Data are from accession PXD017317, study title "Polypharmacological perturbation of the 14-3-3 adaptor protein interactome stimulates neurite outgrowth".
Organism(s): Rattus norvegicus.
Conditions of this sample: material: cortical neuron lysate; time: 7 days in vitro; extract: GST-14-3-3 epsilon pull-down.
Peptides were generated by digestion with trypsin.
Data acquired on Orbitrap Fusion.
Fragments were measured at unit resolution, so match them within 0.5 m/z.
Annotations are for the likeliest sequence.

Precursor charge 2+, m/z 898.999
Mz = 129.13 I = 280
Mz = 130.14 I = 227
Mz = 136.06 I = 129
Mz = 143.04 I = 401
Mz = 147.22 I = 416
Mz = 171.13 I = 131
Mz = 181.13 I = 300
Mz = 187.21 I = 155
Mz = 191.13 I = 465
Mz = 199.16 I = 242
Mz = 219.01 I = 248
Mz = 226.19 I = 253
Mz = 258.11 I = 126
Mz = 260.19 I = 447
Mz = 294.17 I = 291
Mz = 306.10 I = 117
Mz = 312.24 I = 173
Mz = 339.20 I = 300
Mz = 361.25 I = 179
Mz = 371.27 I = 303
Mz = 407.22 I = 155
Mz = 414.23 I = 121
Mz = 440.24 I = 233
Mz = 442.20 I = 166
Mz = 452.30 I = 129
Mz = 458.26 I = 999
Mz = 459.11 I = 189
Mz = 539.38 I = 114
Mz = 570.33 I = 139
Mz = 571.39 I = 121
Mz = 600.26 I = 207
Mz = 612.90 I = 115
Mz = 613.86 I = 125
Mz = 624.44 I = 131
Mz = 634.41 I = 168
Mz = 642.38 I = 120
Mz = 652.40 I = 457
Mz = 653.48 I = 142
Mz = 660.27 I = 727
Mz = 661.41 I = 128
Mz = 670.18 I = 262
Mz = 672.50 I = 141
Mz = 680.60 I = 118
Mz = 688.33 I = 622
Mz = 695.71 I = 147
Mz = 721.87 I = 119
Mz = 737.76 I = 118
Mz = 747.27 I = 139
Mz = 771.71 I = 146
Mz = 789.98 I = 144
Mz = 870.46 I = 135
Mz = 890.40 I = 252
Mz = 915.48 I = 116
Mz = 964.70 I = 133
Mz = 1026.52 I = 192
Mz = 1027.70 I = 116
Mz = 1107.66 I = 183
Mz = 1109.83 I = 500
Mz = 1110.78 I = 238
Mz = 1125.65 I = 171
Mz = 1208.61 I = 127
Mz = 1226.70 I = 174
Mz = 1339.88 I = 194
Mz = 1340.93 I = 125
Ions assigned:
ion	m/z
y1	147.22
y2	260.19
y3	361.25
y4	458.26
y6	672.50
y7	771.71
y10	1109.83
y12++	652.40
y15++	789.98
b2	219.01
b3	306.10
b4	407.22
b7	688.33
b10	1026.52
b11	1125.65
b12	1226.70
b13	1339.88
y1-H2O	129.13
y4-H2O	440.24
b7-H2O	670.18
b11-H2O	1107.66
b12-H2O	1208.61
a2	191.13
a7	660.27
y4 isotope	459.11
b10 isotope	1027.70
y10 isotope	1110.78
b13 isotope	1340.93
What it could be:
#1 SMSTSGHPIKVTLPTIK (confidence 99%)
Chemical formula: C79H137N21O24S
Monoisotopic mass: 1795.9866 Da
Source protein: Serine/threonine-protein kinase MARK1 (Mark1, O08678)
Species: Rattus norvegicus